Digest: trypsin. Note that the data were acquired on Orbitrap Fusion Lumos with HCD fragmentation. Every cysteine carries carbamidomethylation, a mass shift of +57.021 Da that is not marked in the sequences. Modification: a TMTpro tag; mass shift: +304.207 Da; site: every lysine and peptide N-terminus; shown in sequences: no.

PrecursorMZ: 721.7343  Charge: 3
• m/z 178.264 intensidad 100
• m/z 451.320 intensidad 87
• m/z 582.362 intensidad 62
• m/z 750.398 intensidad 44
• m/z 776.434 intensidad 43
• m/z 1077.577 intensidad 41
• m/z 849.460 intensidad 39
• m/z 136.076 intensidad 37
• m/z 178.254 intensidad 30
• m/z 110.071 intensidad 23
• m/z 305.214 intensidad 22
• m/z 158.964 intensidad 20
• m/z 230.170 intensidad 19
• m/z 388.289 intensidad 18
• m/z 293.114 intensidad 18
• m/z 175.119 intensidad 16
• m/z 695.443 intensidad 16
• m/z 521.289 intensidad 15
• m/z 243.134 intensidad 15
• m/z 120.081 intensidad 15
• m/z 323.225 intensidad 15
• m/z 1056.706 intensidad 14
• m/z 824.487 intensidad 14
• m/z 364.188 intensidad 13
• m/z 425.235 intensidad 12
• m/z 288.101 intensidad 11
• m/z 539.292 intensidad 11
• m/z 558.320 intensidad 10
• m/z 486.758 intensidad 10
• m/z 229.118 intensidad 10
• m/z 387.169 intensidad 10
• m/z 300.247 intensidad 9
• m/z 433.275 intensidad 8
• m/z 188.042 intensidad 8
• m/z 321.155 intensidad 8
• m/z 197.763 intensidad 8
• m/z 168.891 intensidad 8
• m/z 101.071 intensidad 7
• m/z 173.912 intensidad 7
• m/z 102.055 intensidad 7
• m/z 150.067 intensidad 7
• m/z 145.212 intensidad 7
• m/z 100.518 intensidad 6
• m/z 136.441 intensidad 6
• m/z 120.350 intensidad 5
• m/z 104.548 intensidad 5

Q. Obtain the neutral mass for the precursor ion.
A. With 1.00728 as the proton mass, (m/z − 1.00728) × 3 = 2162.181 Da.

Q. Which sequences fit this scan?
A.
1. QTSEVIDVYEIMK (high)

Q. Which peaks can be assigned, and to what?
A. 451.32 y1 | 582.36 y2 | 695.44 y3 | 824.49 y4 | 433.28 b1 | 750.40 b4 | 849.46 b5 | 1077.58 b7 | 101.07 Q immonium | 102.06 E immonium | 136.08 Y immonium | 305.21 cleaved tag

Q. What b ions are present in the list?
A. b1, b4, b5 and b7.